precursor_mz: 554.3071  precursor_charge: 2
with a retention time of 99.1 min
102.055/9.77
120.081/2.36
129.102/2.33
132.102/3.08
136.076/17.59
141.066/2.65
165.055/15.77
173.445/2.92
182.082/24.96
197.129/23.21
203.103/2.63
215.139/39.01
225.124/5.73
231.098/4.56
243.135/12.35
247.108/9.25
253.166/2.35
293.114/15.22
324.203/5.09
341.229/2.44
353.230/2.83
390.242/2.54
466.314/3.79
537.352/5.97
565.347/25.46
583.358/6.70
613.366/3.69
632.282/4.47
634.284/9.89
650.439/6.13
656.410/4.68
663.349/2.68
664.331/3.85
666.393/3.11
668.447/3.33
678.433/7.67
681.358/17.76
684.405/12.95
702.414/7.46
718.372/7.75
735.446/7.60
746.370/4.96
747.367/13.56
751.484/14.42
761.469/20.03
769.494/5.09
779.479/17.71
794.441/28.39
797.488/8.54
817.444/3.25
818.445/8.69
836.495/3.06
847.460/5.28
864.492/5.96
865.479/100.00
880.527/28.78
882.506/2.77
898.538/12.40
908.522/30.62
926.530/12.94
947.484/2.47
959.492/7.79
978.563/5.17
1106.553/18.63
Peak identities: 182.082 (y1 +Y); 681.358 (y5); 794.441 (y6 +L); 865.479 (y7 +A); 978.563 (y8 +L); 243.135 (b2 +EL); 583.358 (b5 +ALR); 797.488 (b7 +LT); 926.530 (b8 +E); 293.114 (y2-H2O); 663.349 (y5-H2O); 664.331 (y5-NH3); 225.124 (b2-H2O); 565.347 (b5-H2O); 678.433 (b6-H2O); 779.479 (b7-H2O); 390.242 (b7-H2O(2+)); 908.522 (b8-H2O); 102.055 (a1); 215.139 (a2); 769.494 (a7); 898.538 (a8); 203.103 (int(TE-CO)); 231.098 (int(TE)); 341.229 (int(ALR)); 136.076 (immonium Y)
Best match: ELALRLTEY [secure]
PTMs: none
Monoisotopic mass: 1106.5972 Da
Matched intensity: 59%
Cleavages seen: 7 of 8
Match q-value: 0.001
Source protein: T-complex protein 1 subunit delta (CCT4, P50991)
Position in protein: 431-439
Species: Homo sapiens
Observed mass: 1106.600 Da

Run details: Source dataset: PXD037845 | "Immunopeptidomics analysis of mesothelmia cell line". The material is from Homo sapiens. No protease digestion was performed before the peptides were measured. The peptides were measured on Orbitrap Fusion.